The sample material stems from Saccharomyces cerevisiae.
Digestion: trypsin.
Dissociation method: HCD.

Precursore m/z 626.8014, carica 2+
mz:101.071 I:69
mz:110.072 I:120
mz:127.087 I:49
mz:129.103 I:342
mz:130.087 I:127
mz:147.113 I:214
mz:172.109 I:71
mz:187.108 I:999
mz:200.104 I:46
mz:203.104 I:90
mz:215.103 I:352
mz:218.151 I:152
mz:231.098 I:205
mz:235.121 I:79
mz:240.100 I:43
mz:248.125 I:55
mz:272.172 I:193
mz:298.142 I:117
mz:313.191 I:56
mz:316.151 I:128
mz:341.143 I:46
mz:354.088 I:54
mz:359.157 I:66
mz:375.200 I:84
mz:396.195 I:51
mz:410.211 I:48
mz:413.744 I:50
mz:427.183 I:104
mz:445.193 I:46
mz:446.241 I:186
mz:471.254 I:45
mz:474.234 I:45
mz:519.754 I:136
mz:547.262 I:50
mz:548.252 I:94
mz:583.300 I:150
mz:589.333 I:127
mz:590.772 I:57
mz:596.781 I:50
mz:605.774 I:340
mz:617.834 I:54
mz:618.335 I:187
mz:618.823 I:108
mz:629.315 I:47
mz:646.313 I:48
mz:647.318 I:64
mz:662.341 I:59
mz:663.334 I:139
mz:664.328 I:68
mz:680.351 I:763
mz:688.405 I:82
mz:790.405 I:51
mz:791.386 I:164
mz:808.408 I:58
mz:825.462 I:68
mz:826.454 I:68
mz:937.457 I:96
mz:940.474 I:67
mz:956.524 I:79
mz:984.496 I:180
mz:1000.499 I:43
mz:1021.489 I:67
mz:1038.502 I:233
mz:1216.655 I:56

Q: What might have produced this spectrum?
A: DVTEQPHANNK (99%)

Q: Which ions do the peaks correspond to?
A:
147.11 y_1
375.20 y_3
446.24 y_4
583.30 y_5
680.35 y_6
808.41 y_7
937.46 y_8
1038.50 y_9
519.75 y_9^2
215.10 b_2
316.15 b_3
445.19 b_4
129.10 y_1-18
130.09 y_1-17
791.39 y_7-17
396.20 y_7-17^2
298.14 b_3-18
427.18 b_4-18
187.11 a_2
203.10 int TE-28
231.10 int TE
235.12 int PH
359.16 int TEQ
101.07 imm Q
110.07 imm H